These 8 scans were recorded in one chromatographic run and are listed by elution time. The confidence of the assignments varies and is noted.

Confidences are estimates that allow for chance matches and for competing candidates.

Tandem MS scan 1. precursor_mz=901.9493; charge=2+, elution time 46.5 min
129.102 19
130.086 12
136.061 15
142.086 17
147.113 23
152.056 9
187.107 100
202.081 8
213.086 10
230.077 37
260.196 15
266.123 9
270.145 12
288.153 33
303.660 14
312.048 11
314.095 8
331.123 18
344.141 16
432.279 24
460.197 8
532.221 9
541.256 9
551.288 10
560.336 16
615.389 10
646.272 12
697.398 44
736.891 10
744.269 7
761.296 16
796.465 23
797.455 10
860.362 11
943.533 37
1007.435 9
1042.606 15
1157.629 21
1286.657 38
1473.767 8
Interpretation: NDTK(cm)EDVFVHQTAIK (confidence 0.75)
Neutral mass: 1801.884 Da
Ions assigned: y6 (697.40), b2 (230.08), y8 (943.53), internal TK(cm) (288.15), y4 (432.28), y1 (147.11), y7 (796.47), y10 (1157.63), y1-H2O (129.10), b3 (331.12), b6 (761.30), y5 (560.34), y2 (260.20), y9 (1042.61), b5 (646.27), internal TK(cm)-H2O (270.15), y1-NH3 (130.09), b7 (860.36), y12²⁺ (736.89), b8 (1007.44), internal HQ (266.12), internal DTK(cm)E (532.22), b3-NH3 (314.10), a2 (202.08), b6-NH3 (744.27)

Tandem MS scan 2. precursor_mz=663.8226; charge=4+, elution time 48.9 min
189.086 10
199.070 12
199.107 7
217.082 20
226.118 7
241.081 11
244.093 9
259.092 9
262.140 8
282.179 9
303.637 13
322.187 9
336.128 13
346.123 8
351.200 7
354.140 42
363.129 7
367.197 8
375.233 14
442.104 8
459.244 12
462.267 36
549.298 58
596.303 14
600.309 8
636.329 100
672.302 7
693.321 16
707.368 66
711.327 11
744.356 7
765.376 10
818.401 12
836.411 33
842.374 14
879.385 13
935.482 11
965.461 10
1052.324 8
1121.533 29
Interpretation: TDHPEIGEGK(cam)PTPALSEEASSSSIR (confidence 0.70)
Neutral mass: 2651.261 Da
Ions assigned: y6 (636.33), y7 (707.37), y5 (549.30), b3 (354.14), y4 (462.27), y8 (836.41), b2 (217.08), b6 (693.32), y3 (375.23), b3-H2O (336.13), b8 (879.39), y8-H2O (818.40), b2-H2O (199.07), internal EE-H2O (241.08), y9 (965.46), a2 (189.09), internal GEG (244.09), internal EE (259.09), internal PAL (282.18), internal PTPA (367.20), internal SEE (346.12), internal PT (199.11), b14²⁺ (744.36)

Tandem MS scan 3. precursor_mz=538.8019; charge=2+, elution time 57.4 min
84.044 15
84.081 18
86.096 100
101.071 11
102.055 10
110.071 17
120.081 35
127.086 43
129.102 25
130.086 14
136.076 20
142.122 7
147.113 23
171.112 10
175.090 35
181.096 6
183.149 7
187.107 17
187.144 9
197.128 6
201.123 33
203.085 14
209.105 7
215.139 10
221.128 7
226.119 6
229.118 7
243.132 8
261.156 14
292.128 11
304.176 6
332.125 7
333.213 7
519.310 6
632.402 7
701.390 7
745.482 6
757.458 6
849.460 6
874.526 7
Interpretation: AMELLK(cm)VSK (confidence 0.75)
Neutral mass: 1075.589 Da
Ions assigned: immonium L/I (86.10), a2 (175.09), y1-H2O (129.10), y1 (147.11), immonium K-NH3 (84.08), immonium E-H2O (84.04), b2 (203.09), y1-NH3 (130.09), immonium E (102.06), y5 (632.40), y3 (333.21), b3 (332.13), y7 (874.53), y6 (745.48), y4 (519.31)

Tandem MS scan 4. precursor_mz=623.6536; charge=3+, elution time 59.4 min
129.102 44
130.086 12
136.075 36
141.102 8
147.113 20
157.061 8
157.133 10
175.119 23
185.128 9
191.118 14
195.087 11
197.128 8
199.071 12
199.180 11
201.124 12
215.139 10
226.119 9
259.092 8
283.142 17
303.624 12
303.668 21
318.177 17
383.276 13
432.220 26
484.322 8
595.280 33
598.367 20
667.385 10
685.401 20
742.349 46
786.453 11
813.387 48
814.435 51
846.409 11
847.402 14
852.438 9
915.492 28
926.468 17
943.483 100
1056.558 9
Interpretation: RLITNSEEIAFYNGNK (confidence 0.99)
Precursor error: -2.1 ppm | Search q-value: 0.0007 | Neutral mass: 1867.939 Da | Termini: one end was not made by the enzyme
Ions assigned: b8 (943.48), b7 (814.44), y7 (813.39), y6 (742.35), y1-H2O (129.10), immonium Y (136.08), y5 (595.28), a8 (915.49), y4 (432.22), b6 (685.40), b5 (598.37), y1 (147.11), y8 (926.47), y3 (318.18), b3 (383.28), y1-NH3 (130.09), b6-H2O (667.39), internal IT (215.14), internal IA-CO (157.13), b9 (1056.56), internal IA (185.13), b4 (484.32), internal IT-H2O (197.13), internal EE (259.09)

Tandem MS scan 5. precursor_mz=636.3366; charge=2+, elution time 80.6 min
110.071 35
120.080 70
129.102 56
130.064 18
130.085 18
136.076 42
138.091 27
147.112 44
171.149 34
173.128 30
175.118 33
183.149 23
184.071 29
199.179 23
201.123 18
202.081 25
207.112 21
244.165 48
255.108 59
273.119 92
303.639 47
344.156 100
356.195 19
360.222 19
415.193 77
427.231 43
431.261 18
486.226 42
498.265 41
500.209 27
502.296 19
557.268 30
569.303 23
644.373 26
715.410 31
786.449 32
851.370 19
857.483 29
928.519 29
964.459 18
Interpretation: (carb)-QTAAAAALVEQR (confidence 0.90)
Precursor error: -3.4 ppm | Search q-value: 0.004 | Neutral mass: 1270.659 Da
Ions assigned: b3 (344.16), b2 (273.12), b4 (415.19), b2-H2O (255.11), b5 (486.23), y1 (175.12), y7 (786.45), y6 (715.41), b6 (557.27), y8 (857.48), y9 (928.52), y5 (644.37)

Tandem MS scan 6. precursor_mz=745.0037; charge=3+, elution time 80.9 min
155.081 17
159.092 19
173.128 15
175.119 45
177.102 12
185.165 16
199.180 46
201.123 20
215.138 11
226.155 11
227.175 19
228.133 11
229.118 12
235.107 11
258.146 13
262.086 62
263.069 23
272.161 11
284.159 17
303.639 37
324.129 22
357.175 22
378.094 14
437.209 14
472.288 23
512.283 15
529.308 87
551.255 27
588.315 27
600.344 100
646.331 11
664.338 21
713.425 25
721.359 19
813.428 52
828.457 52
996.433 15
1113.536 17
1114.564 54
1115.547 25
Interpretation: EH(cam)INLGC(cam)DM(ox)DFDIAGPSIR (confidence 0.45); (cam)-EHINLGC(cam)DM(ox)DFDIAGPSIR (confidence 0.20); E(cam)HINLGC(cam)DM(ox)DFDIAGPSIR (confidence 0.05)
Neutral mass: 2231.989 Da
Ions assigned (top candidate): y6 (600.34), y5 (529.31), y8 (828.46), y1 (175.12), b4 (551.26), y7 (713.43), y4 (472.29), internal DM(ox) (263.07), b2 (324.13), internal DIAG (357.18), b5 (664.34), internal SI (201.12), b6 (721.36), internal GP (155.08), internal SI-CO (173.13), y5-NH3 (512.28), internal DM(ox)D (378.09), b3 (437.21), internal DI (229.12), y4-NH3²⁺ (228.13), b5-H2O (646.33)

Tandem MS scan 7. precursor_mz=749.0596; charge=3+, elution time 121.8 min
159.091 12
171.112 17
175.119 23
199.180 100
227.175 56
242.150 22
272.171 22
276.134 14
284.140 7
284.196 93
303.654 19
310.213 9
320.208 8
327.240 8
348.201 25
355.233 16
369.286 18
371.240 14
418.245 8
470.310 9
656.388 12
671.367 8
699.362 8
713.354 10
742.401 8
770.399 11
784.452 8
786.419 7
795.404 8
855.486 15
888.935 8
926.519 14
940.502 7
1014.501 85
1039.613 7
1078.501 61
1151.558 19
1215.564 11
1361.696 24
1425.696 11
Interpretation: LLGLAGFFPLHPMM(ox)ITNAER isolated at M+1 (confidence 0.60); LLGLAGFFPLHPM(ox)MITNAER isolated at M+1 (confidence 0.30)
Neutral mass: 2244.157 Da (M+1 peak)
Ions assigned (top candidate): a2 (199.18), b3 (284.20), y9-CH4SO (1014.50), y9 (1078.50), b2 (227.18), internal PLH (348.20), y12-CH4SO (1361.70), y1 (175.12), internal GLA (242.15), y10-CH4SO (1151.56), internal LG (171.11), internal LGLA (355.23), internal AGF (276.13), y12 (1425.70), y10 (1215.56), y12²⁺ (713.35), y15²⁺ (888.94)

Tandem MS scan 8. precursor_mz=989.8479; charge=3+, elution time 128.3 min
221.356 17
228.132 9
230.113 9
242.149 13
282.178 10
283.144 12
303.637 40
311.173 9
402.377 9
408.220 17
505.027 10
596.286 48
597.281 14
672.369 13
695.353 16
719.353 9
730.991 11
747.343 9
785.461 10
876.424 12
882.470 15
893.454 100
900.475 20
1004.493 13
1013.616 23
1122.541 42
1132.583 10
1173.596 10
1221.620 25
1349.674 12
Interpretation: EMLK(cam)LLDFGSLSNLQVTQPTVGMNFK (confidence 0.30); (cam)-EMLKLLDFGSLSNLQVTQPTVGMNFK (confidence 0.05)
Neutral mass: 2966.522 Da
Ions assigned (top candidate): y8 (893.45), y5 (596.29), y10 (1122.54), y11 (1221.62), b7 (900.48), y3 (408.22), y6 (695.35), b7-H2O (882.47), internal LQ (242.15), y9-NH3 (1004.49), b5 (672.37), y12 (1349.67), y8-NH3 (876.42), b6 (785.46), b10-H2O (1173.60), internal TQ (230.11), internal NL (228.13)

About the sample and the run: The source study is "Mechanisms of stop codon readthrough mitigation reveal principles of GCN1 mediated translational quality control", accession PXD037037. Organisms in this study: Caenorhabditis elegans and Homo sapiens. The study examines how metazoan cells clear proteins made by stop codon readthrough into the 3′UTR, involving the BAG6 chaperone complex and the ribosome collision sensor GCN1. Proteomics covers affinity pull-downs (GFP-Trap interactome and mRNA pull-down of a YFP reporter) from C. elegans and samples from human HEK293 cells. Protease for the digest: trypsin. Fragmentation by HCD; spectra measured on Q Exactive HF.